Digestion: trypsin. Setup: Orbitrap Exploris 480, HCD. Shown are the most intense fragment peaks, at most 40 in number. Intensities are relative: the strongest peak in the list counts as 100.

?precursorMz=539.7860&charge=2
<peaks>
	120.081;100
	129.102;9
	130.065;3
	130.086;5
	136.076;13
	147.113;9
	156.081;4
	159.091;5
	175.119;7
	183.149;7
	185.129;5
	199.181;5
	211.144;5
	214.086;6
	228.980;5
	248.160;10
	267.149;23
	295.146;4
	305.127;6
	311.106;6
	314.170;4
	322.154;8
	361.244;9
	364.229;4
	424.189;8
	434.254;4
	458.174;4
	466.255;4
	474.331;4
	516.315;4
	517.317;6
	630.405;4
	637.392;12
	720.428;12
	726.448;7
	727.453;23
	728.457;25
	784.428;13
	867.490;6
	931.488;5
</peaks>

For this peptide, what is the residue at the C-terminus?
K (lysine).

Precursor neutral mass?
1077.557 Da, i.e. (m/z − 1.00728) × 2.

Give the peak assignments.
147.113: y1 +K
248.160: y2 +T
361.244: y3 +L
474.331: y4 +L
637.392: y5 +Y
784.428: y6 +M[Oxidation]
931.488: y7 +F
466.255: y7++
295.146: b2 +FF
129.102: y1-H2O
130.086: y1-NH3
720.428: y6-CH4SO
434.254: y7-CH4SO++
267.149: a2
311.106: internal M[Oxidation]Y
424.189: internal M[Oxidation]YL
458.174: internal FM[Oxidation]Y
120.081: immonium F
136.076: immonium Y

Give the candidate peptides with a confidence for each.
FFM[Oxidation]YLLTK
Estimated confidence: 99%
Not ruled out: none close

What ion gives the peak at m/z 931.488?
Ion: y7. m/z: 931.488. Corresponds to the last 7 residues (FMYLLTK), charge 1+.

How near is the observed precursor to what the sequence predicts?
Theoretical m/z = 539.7857, thus error = +0.5 ppm.

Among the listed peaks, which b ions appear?
b2.

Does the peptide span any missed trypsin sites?
No.